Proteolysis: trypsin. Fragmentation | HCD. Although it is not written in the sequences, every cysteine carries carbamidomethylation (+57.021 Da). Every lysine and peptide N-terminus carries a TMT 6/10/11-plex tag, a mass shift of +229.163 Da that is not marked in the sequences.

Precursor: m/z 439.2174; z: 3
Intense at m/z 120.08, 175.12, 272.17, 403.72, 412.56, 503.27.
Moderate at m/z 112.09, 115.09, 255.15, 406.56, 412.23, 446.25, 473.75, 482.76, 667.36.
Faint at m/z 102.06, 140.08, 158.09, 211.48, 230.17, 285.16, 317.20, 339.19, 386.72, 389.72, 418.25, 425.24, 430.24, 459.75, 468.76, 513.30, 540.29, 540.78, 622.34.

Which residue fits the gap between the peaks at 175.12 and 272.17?
A residue mass of 97.05, that of proline (P), matches the observed gap of 97.05.

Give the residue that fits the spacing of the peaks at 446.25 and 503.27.
The gap equals 57.02 and corresponds to glycine (G), which has a residue mass of 57.02.

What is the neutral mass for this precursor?
From (m/z − 1.00728) × 3 we get 1314.630 Da.

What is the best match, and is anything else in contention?
#1 SEGFRAS[Phospho]PR [high]

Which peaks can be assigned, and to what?
y1 at 175.12, y2 at 272.17, b1 at 317.20, b2 at 446.25, b3 at 503.27, b5++ at 403.72, y1-NH3 at 158.09, y2-NH3 at 255.15, y4-H3PO4 at 412.23, y7-H3PO4++ at 386.72, b7-H3PO4++ at 473.75, a2 at 418.25, precursor-H3PO4+++ at 406.56, imm. E at 102.06, imm. R-NH3 at 112.09, imm. F at 120.08, intact tag at 230.17

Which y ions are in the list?
y1 and y2.

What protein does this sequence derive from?
Isoform 6 of Dystonin (Dst, Q91ZU6-6), residues 71 to 79; it is shared, with other genes numbering 1.

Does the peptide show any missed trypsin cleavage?
The chain stayed uncut after R5, which makes 1.